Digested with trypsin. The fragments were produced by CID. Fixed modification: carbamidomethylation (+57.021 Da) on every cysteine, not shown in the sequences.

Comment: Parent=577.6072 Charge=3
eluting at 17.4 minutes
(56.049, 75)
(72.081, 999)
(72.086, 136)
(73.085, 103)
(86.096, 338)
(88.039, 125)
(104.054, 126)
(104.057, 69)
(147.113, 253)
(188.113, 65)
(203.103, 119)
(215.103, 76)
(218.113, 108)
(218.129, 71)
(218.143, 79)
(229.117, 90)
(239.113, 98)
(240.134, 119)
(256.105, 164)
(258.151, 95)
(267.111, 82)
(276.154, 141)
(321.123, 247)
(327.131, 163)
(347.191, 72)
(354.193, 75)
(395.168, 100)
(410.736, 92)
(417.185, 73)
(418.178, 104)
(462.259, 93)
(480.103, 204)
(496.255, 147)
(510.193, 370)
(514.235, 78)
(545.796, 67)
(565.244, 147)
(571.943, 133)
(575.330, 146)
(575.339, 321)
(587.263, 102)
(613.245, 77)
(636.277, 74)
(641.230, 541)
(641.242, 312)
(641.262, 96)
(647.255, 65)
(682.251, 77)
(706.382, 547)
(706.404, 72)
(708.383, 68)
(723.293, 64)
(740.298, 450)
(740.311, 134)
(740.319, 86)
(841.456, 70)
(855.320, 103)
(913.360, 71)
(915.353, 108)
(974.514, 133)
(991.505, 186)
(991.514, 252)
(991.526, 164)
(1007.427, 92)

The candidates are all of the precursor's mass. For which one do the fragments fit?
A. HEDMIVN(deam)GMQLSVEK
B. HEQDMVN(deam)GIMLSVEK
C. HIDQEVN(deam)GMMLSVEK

B = HEQDMVN(deam)GIMLSVEK.

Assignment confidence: near certain, 98%
Peak assignments: 147.113 y1+ | 276.154 y2+ | 188.113 y3++ | 462.259 y4+ | 575.339 y5+ | 706.382 y6+ | 991.514 y9+ | 496.255 y9++ | 545.796 y10++ | 267.111 b2+ | 395.168 b3+ | 510.193 b4+ | 641.230 b5+ | 321.123 b5++ | 740.298 b6+ | 855.320 b7+ | 1007.427 b9-H2O+ | 239.113 a2+ | 571.943 prec-NH3+++ | 215.103 int VN(deam) | 229.117 int VE | 72.081 immonium V | 86.096 immonium L/I | 88.039 immonium D | 104.054 immonium M | 73.085 immonium V isotope